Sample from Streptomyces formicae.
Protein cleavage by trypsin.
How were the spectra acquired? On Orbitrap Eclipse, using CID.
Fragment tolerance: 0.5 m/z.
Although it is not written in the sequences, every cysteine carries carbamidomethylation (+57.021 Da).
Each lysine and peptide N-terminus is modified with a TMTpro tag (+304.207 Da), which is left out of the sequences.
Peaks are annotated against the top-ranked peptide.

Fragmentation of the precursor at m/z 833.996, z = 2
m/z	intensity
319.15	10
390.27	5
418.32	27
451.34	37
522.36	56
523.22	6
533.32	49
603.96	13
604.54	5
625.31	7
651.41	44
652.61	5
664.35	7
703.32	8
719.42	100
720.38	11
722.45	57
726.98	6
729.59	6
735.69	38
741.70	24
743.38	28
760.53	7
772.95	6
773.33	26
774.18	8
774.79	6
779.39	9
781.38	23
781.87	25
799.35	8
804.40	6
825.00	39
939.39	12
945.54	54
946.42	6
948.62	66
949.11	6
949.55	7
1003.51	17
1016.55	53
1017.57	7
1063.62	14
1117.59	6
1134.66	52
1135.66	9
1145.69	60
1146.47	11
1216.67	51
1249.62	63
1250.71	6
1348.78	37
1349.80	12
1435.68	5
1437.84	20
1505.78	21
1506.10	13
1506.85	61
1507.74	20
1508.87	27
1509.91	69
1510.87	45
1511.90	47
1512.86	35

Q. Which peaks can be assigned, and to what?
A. 451.34 [y1+], 522.36 [y2+], 651.41 [y3+], 722.45 [y4+], 948.62 [y6+], 1063.62 [y7+], 1134.66 [y8+], 1249.62 [y9+], 625.31 [y9++], 418.32 [b1+], 533.32 [b2+], 604.54 [b3+], 719.42 [b4+], 945.54 [b6+], 1016.55 [b7+], 1145.69 [b8+], 1216.67 [b9+], 390.27 [a1+], 804.40 [a5+], 825.00 [p-H2O++], 523.22 [y2+ M+1], 720.38 [b4+ M+1], 946.42 [b6+ M+1], 1017.57 [b7+ M+1], 1135.66 [y8+ M+1], 1250.71 [y9+ M+1]

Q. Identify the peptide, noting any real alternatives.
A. LDADLLAEAK
Estimated probability: 0.99

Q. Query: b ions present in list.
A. b1, b2, b3, b4, b6, b7, b8 and b9.

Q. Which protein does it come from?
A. Carbamoyl phosphate synthase large chain (carB, A0A291Q485), residues 484 to 493.

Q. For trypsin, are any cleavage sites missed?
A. Missed cleavages: none.

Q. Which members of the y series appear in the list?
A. y1, y2, y3, y4, y6, y7, y8 and y9.